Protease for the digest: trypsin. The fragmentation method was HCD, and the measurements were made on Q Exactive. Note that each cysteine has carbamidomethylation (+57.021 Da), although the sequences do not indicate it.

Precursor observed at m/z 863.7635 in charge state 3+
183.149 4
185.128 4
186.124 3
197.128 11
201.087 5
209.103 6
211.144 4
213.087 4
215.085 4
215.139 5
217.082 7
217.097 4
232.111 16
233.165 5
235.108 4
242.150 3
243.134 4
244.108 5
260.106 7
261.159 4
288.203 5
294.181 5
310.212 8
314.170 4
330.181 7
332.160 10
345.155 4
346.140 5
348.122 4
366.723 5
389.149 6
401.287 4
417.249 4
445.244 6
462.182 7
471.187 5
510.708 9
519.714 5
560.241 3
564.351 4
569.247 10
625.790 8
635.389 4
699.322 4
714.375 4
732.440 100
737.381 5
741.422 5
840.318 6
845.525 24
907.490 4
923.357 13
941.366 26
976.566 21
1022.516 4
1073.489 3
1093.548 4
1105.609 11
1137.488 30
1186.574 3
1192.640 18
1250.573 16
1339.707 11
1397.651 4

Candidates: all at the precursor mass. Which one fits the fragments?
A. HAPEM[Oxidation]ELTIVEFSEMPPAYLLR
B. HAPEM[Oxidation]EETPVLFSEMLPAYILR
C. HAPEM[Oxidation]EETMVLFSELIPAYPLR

HAPEM[Oxidation]EETPVLFSEMLPAYILR, listed as B.

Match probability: 0.99
What each peak is:
y2	288.20
y3	401.29
y4	564.35
y5	635.39
y6	732.44
y6 2+	366.72
y7	845.53
y8	976.57
y9	1105.61
y10	1192.64
y11	1339.71
b2	209.10
b7	840.32
b8	941.37
b8 2+	471.19
b9 2+	519.71
b10	1137.49
b10 2+	569.25
b11	1250.57
b11 2+	625.79
b12	1397.65
b12 2+	699.32
b8-H2O	923.36
b8-H2O 2+	462.18
b9-H2O 2+	510.71
b10-CH4SO	1073.49
b10-H2O 2+	560.24
b11-CH4SO	1186.57
int. LP-CO	183.15
int. PV	197.13
int. LP	211.14
int. SE	217.08
int. FS-H2O	217.10
int. LF-CO	233.17
int. FS	235.11
int. LF	261.16
int. PVL	310.21
int. PAY	332.16
int. SEM	348.12
int. LPAY	445.24